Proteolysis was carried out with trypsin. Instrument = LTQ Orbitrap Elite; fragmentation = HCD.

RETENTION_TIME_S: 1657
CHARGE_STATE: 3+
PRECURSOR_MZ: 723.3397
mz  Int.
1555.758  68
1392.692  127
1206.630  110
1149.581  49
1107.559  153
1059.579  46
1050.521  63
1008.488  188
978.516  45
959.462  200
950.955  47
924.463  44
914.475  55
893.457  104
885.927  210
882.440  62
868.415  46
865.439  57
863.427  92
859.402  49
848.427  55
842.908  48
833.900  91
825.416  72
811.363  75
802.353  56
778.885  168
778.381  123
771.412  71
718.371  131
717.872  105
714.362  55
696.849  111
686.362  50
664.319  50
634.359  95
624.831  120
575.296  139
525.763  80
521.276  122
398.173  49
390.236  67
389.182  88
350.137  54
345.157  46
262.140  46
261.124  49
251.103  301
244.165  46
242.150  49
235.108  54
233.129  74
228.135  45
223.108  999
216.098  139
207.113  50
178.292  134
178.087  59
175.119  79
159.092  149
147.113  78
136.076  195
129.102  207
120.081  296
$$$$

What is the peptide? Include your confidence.
1. SYFSQYGEVVDC[Carbamidomethyl]VIMKDK (0.99)

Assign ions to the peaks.
mz,ion
120.081,Imm-F
129.102,y1-H2O
136.076,Imm-Y
147.113,y1
207.113,internal FS-CO
216.098,internal SQ
223.108,a2
235.108,internal FS
251.103,b2
262.140,y2
350.137,internal YGE
390.236,y3
398.173,b3
521.276,y4
634.359,y5
696.849,y12++
778.381,y13++
778.885,y13++ M+1
833.900,y14-NH3++
885.927,y15++
893.457,y7
950.955,y16-NH3++
959.462,y16++
1008.488,y8
1107.559,y9
1206.630,y10
1392.692,y12
1555.758,y13

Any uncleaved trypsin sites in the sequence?
After K16; 1 in total.